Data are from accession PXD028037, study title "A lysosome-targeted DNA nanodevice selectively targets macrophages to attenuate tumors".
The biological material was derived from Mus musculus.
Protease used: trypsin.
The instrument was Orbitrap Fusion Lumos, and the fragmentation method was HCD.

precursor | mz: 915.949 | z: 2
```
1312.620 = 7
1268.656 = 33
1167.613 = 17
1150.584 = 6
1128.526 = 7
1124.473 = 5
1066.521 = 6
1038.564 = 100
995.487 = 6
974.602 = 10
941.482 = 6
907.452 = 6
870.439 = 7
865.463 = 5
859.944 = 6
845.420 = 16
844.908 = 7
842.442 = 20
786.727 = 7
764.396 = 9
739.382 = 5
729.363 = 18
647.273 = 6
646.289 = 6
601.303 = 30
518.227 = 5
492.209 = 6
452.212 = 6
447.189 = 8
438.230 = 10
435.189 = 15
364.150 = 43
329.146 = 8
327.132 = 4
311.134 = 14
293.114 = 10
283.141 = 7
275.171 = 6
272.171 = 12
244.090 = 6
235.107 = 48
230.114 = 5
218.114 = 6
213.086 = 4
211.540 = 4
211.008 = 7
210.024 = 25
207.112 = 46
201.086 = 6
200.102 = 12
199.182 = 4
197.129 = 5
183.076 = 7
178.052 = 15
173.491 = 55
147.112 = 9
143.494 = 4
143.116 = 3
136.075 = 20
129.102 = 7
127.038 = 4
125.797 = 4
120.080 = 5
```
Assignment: AYEAQTEPVLQYYQK [0.99]
Calculated mass: 1829.8836 Da
Cleavages seen: 12 of 14
From protein: GTP:AMP phosphotransferase AK3, mitochondrial (Ak3, Q9WTP7)
Organism: Mus musculus
Order not fixed by the main ion series: A1-Y2, P8-V9
What each peak is:
  147.11 y1
  275.17 y2
  438.23 y3
  601.30 y4
  729.36 y5
  842.44 y6
  1038.56 y8
  1167.61 y9
  1268.66 y10
  235.11 b2
  364.15 b3
  435.19 b4
  129.10 y1-H2O
  1150.58 y9-NH3
  646.29 b6-H2O
  647.27 b6-NH3
  207.11 a2
  907.45 precursor-NH3++
  183.08 int. EA-H2O
  197.13 int. PV
  200.10 int. AQ
  201.09 int. EA
  230.11 int. QT
  293.11 int. YE
  311.13 int. EAQ-H2O
  327.13 int. YY
  329.15 int. EAQ
  492.21 int. YEAQ
  764.40 int. PVLQYY
  136.08 Y immonium